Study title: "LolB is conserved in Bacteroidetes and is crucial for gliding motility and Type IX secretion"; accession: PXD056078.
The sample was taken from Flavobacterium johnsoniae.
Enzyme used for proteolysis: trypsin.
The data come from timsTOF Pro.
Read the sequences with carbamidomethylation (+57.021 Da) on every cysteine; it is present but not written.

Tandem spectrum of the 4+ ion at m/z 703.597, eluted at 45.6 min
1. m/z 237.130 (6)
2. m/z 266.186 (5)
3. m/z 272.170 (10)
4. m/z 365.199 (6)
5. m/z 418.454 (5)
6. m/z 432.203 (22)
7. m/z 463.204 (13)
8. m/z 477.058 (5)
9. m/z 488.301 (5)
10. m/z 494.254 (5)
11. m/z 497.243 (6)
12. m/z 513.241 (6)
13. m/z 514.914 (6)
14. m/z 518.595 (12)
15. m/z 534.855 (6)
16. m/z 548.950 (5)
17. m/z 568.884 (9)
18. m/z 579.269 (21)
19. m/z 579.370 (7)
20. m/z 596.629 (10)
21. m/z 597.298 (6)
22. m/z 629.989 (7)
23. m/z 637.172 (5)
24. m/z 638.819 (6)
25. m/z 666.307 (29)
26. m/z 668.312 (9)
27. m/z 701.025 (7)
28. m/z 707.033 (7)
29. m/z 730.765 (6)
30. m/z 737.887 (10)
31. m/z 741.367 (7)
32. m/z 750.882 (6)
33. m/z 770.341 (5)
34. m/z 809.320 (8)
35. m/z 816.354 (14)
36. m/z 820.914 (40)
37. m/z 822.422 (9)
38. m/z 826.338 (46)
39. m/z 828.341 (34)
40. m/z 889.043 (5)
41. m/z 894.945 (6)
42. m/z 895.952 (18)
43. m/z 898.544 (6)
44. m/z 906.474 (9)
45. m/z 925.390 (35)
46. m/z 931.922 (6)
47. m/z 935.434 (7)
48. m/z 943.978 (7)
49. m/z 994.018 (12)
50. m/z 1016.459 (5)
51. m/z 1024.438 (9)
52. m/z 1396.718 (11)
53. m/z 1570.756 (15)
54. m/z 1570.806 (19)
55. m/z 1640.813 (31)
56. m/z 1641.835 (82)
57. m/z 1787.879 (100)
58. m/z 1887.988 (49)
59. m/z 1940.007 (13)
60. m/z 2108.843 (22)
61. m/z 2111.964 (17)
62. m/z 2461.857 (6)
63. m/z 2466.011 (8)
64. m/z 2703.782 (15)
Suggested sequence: VHQPPPVHQTFETAAFVVCSFCPR [0.90]
Modified residues: only the fixed ones | Formula: C127H187N35O34S2 | Intensity explained: 41% | Bonds covered: 10 of 23 | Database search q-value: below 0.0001 | Protein: Homogentisate 1,2-dioxygenase (SAMN05444388_10987, A0A1M5S2T9)
Assignments: {"b2": 237.13, "y2": 272.17, "b3": 365.20, "y3": 432.20, "y7^2": 463.20, "y4": 579.27, "b16^3": 596.63, "y5": 666.31, "b13-17^2": 741.37, "y6-17": 809.32, "b15^2": 820.91, "y6": 826.34, "y7": 925.39, "b17^2": 943.98, "b15": 1640.81, "b16": 1787.88}